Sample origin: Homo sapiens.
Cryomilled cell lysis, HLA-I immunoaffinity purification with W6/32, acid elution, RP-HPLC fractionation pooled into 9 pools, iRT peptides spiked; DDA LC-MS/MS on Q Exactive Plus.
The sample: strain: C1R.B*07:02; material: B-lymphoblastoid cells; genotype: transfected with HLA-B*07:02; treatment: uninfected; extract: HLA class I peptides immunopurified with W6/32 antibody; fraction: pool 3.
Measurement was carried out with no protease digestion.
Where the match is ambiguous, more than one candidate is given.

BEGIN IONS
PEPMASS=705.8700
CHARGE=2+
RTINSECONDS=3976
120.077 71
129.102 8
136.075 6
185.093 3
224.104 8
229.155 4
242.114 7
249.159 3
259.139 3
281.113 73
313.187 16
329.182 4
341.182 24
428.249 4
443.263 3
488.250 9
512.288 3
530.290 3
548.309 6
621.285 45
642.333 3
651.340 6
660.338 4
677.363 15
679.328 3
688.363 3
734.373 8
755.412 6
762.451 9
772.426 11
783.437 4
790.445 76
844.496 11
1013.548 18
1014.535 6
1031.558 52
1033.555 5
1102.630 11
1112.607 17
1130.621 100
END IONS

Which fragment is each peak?
281.113 [y2 +FD], 621.285 [y6], 734.373 [y7 +L], 443.263 [b4], 530.290 [b5 +S], 677.363 [b6 +F], 790.445 [b7 +L], 1031.558 [b10 +PSG], 1130.621 [b11 +V], 512.288 [b5-H2O], 660.338 [b6-NH3], 772.426 [b7-H2O], 1013.548 [b10-H2O], 1014.535 [b10-NH3], 1112.607 [b11-H2O], 762.451 [a7], 1102.630 [a11], 185.093 [int PS], 224.104 [int PSG-H2O], 242.114 [int PSG], 341.182 [int PSGV], 488.250 [int PSGVF]

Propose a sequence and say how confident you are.
KNSLSFLPSGVFD
Confidence in the match: near certain, 99%
Alternatives: none found

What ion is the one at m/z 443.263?
The ion b4 accounts for m/z 443.263: the first 4 residues (KNSL), charge 1+.

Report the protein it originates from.
Toll-like receptor 7 (TLR7, Q9NYK1), residues 659 to 671.

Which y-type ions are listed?
y2, y6 and y7.

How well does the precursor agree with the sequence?
Calc. m/z 705.8668, error +4.5 ppm.